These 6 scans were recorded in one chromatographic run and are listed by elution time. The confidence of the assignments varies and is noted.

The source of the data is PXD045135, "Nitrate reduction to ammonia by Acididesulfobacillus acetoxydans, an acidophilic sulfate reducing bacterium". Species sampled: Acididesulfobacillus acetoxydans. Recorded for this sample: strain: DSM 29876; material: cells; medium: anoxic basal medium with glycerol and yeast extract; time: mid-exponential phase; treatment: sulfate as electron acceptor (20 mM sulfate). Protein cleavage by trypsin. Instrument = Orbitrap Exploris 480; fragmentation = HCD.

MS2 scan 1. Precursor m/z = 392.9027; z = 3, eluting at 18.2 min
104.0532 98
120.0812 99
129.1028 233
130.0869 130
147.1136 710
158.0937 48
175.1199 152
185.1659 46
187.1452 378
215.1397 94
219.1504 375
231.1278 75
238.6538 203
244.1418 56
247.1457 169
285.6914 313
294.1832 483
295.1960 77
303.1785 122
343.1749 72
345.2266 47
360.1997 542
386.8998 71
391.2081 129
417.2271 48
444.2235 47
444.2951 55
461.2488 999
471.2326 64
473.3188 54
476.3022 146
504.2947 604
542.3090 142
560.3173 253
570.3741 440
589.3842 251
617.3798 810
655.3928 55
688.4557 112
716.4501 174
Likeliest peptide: SRFILVTGGAR
Posterior probability: 99%
Ions assigned:
y1 175.12
y3 303.18
y4 360.20
y5 461.25
y5^2 231.13
y6 560.32
b2 244.14
b3 391.21
b4 504.29
b5 617.38
b6 716.45
y1-17 158.09
y4-17 343.17
y5-17 444.22
y6-18 542.31
y7-18 655.39
a4 476.30
a5 589.38
a6 688.46
parent-18^3 386.90
immonium F 120.08

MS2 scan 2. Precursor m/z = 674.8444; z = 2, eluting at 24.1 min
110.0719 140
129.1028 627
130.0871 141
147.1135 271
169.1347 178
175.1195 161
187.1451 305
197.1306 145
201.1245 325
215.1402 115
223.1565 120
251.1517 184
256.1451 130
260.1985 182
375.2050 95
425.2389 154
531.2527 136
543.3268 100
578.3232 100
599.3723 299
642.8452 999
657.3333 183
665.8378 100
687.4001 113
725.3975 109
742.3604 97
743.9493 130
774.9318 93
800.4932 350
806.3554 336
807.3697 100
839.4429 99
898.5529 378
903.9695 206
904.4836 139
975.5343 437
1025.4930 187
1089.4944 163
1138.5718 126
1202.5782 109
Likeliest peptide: ELREM[Oxidation]MPWLK
Posterior probability: 45%
Other candidates: ELREMM[Oxidation]PWLK (40%)
Same sequence; the site is what is uncertain.
Ions assigned (top candidate):
y1 147.11
y2 260.20
y4 543.33
b6 806.36
b8 1089.49
b9 1202.58
y1-18 129.10
y1-17 130.09
b6-64 742.36
b8-64 1025.49
b9-64 1138.57
a2 215.14
parent-64^2 642.85
parent-18^2 665.84

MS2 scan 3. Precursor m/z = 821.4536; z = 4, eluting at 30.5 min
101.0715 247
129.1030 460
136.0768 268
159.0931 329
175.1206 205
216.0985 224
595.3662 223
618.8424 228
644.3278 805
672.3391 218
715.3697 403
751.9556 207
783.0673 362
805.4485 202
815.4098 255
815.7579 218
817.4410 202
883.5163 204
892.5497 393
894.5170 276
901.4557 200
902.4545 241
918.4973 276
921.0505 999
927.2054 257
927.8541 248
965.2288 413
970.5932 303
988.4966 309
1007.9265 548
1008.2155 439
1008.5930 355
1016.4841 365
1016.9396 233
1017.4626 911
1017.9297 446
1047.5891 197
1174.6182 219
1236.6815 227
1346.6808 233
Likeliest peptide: MMQLVNRDLNQVGPAILEINRNHPLIKR
Posterior probability: 60%
Ions assigned:
y1 175.12
y12^2 751.96
y15^2 892.55
y15^3 595.37
y16^2 921.05
y17^2 970.59
y24^3 927.21
b11^2 672.34
immonium Q 101.07
Looks chimeric with: VDLVAREVYGADGVDWAPEAEAK (3+, m/z 820.74): y6 644.33, y7 715.37, y8 901.46, y9 1016.48

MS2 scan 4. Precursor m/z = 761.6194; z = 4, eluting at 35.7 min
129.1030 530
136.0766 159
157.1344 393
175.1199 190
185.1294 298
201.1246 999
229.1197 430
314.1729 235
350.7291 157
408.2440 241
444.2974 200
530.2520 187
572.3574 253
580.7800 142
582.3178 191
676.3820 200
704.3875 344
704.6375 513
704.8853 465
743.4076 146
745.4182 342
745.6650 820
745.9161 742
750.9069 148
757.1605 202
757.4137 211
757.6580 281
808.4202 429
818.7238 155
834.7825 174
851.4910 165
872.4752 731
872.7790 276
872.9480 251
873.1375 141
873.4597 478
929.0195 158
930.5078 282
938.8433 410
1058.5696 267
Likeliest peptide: ALELYGIPRDSYSGEEEMFNLVHAM[Oxidation]R
Posterior probability: 55%
Ions assigned:
y1 175.12
y4 530.25
b2 185.13
b3 314.17
a2 157.13
immonium Y 136.08
Looks chimeric with: DIAQLM[Oxidation]KAEGLIKDVETIQDDKQGVIR (4+, m/z 761.41): b2 229.12, y4 444.30, y5 572.36, y8 930.51, y9 1058.57

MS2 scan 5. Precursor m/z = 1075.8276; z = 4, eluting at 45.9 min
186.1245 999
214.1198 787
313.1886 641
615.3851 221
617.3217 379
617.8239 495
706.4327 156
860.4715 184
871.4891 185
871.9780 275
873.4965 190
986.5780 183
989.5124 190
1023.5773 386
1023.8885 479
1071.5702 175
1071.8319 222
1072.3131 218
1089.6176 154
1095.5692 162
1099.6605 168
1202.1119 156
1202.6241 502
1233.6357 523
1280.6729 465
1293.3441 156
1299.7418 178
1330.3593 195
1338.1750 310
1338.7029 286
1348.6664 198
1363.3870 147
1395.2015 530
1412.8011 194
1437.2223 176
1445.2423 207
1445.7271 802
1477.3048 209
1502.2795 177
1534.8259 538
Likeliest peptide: NVVLDKKFGSPLITNDGVTIAREIELEDPFENMGAQLVK
Posterior probability: 90%
Ions assigned:
y6 615.39
y8 860.47
y9 989.51
y11 1233.64
y11^2 617.32
y12 1348.67
y21^2 1202.11
y29^3 1071.57
b2 214.12
b3 313.19
b16^2 871.49
a2 186.12
y11^2 13C 617.82

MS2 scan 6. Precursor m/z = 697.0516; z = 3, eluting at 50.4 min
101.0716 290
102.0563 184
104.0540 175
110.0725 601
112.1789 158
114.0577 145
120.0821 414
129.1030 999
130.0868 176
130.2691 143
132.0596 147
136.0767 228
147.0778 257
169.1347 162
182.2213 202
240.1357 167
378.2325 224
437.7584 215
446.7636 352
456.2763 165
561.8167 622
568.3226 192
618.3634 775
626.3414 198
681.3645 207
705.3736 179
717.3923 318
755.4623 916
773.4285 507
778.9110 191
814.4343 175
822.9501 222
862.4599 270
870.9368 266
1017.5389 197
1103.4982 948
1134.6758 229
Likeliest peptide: IDKVVLSHGHYDHTGGLLK
Posterior probability: 60%
Ions assigned:
b4 456.28
b7 755.46
b7^2 378.23
b8^2 446.76
y1-18 129.10
y1-17 130.09
b8-18^2 437.76
immonium H 110.07
immonium Y 136.08